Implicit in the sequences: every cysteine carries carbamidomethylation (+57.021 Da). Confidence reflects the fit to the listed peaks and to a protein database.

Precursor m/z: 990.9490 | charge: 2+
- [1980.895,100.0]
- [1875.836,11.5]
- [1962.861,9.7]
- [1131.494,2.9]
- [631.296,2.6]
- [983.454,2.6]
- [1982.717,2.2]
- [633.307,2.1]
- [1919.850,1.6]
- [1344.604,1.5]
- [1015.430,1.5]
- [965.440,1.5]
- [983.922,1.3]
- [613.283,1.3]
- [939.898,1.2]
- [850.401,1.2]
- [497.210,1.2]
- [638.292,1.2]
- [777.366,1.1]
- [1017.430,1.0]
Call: [Gln->pyro-Glu]-QFEHLNHQNPNTFESR
Confidence: weak, 60%
Not ruled out: other (weak, 40%)
Measured neutral mass: 1979.883 Da
Annotation: b5 638.292, y7 850.401, b9 1131.494, prec 1980.895

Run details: Source organism: Mus musculus. Sample conditions: material: sperm from caudal epididymis; time: 8 weeks old; multiplexed genotypes: Tmem232 knockout and wild type. Proteins were digested with trypsin. The instrument was timsTOF Pro. Peaks come from MaxQuant's processed lists, in which most multiply charged fragments are given as 1+.